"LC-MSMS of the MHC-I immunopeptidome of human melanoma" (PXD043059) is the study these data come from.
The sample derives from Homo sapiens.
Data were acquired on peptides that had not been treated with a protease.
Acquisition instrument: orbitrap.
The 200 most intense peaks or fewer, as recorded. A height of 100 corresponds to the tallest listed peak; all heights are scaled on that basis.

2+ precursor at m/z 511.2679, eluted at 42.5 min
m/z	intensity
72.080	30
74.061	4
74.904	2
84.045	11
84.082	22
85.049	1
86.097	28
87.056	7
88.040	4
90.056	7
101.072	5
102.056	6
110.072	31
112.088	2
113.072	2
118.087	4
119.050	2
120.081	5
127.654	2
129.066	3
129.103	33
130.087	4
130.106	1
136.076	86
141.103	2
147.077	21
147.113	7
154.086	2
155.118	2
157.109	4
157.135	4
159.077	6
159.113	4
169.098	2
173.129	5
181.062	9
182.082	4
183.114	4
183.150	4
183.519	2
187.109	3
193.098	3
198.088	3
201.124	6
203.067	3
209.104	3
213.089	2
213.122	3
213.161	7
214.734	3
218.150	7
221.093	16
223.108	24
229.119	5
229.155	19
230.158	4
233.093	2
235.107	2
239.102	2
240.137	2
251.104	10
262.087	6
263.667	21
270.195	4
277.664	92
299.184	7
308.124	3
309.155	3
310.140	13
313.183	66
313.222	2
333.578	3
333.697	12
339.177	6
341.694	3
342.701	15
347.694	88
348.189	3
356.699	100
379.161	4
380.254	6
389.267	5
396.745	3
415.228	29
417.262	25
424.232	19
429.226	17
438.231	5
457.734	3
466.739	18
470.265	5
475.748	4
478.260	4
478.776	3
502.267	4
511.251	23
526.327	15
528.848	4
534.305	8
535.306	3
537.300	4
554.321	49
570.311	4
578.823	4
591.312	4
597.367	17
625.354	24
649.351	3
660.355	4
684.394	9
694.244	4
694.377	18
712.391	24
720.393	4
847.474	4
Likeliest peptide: RLFHASYGA (confidence 0.99)
PTMs: none
Molecular formula: C47H68N14O12
Matched intensity: 64%
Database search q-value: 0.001
Protein: Integrin alpha-X (ITGAX, P20702)
Organism: Homo sapiens
Observed mass: 1020.521 Da
Stretches of unproven order: R1-L2
Peak assignments:
356.699 → b6²⁺
277.664 → b4²⁺
347.694 → b6-H2O²⁺
136.076 → Imm-Y
313.183 → b5²⁺
554.321 → b4
110.072 → Imm-H
86.097 → Imm-L/I
417.262 → b3
625.354 → b5
712.391 → b6
223.108 → int. SY-CO
147.077 → y2
466.739 → b8²⁺
694.377 → b6-H2O
429.226 → b7-H2O²⁺
597.367 → a5
221.093 → int. YG
526.327 → a4
310.140 → y3
251.104 → int. SY
684.394 → a6
90.056 → y1
159.077 → int. AS
120.081 → Imm-F
389.267 → a3
438.231 → b7²⁺
270.195 → b2
379.161 → y4-H2O
537.300 → b4-NH3
457.734 → b8-H2O²⁺
209.104 → int. HA
308.124 → int. SYG
193.098 → int. YG-CO
129.066 → y2-H2O
348.189 → b6-NH3²⁺
233.093 → int. SY-H2O
112.088 → Imm-R-NH3